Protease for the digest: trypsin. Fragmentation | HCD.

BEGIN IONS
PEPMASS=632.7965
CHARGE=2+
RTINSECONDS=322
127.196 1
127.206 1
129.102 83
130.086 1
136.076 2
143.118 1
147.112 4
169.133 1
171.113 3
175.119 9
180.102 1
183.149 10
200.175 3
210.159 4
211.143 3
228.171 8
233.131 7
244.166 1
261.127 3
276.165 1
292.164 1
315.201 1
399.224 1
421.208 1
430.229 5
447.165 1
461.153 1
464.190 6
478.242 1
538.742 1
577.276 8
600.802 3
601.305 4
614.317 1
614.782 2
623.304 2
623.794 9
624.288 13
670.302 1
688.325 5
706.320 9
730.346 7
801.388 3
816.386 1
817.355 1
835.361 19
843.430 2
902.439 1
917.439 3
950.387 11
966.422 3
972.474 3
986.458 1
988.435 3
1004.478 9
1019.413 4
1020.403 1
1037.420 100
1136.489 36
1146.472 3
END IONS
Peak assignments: {"175.119": "y1 +R", "464.190": "y3 +C(+57.02)E", "577.276": "y4 +I", "706.320": "y5 +E", "835.361": "y6 +E", "950.387": "y7 +D", "1037.420": "y8 +S", "1136.489": "y9 +V", "228.171": "b2 +KV", "315.201": "b3 +S", "430.229": "b4 +D", "447.165": "y3-NH3", "817.355": "y6-H2O", "1019.413": "y8-H2O", "1020.403": "y8-NH3", "210.159": "b2-H2O", "211.143": "b2-NH3", "670.302": "b6-H2O", "200.175": "a2", "623.794": "precursor-H2O++", "624.288": "precursor-NH3++", "461.153": "internal SDEE"}
Top candidate: KVSDEEIC(+57.02)ER
How sure: 99%
Modified residues: carbamidomethylation on C8
Formula: C50H85N15O21S
Calculated mass: 1263.5765 Da
Bond coverage: 8 of 9
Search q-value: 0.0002